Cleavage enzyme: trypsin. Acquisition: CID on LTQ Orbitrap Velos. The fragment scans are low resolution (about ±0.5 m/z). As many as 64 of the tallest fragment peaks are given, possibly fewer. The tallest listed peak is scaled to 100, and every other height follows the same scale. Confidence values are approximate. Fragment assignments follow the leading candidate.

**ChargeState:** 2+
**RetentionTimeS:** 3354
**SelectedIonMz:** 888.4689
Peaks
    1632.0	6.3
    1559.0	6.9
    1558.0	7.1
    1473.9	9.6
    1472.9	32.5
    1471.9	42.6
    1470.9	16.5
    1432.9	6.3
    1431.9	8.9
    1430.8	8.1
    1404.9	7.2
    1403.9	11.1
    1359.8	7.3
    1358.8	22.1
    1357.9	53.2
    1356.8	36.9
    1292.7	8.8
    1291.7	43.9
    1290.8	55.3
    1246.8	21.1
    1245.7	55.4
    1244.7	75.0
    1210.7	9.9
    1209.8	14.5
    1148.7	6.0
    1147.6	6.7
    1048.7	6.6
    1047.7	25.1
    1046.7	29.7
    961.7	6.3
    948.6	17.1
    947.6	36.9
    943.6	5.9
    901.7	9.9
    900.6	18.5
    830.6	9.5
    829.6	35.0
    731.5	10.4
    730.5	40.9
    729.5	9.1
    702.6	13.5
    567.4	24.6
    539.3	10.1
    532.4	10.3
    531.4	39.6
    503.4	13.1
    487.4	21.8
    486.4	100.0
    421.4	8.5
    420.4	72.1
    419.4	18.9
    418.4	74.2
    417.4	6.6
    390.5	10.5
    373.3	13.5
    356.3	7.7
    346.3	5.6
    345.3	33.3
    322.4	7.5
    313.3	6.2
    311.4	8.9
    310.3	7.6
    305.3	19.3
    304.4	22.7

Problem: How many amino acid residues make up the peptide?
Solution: Length: 12 residues.

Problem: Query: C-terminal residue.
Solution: Arginine, written R.

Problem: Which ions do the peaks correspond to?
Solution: y3 +PTR = 373.3; y4 +L = 486.4; y6 +QD = 729.5; y8 +AF = 947.6; y9 +V = 1046.7; y10 +Y = 1209.8; y11 +F = 1356.8; b1 +(itraq8)-D = 420.4; b2 +F = 567.4; b3 +Y = 730.5; b4 +V = 829.6; b5 +A = 900.6; b8 +FQD = 1290.8; b9 +L = 1403.9; a2 = 539.3; a3 = 702.6; b1 13C = 421.4; y4 13C = 487.4; b3 13C = 731.5; b4 13C = 830.6; b5 13C = 901.7; y8 13C = 948.6; y10 13C = 1210.7; b8 13C = 1291.7; b9 13C = 1404.9

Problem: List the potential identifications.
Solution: (itraq8)-DFYVAFQDLPTR
Estimated confidence: 0.99

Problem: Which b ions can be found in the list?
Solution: b1, b2, b3, b4, b5, b8 and b9.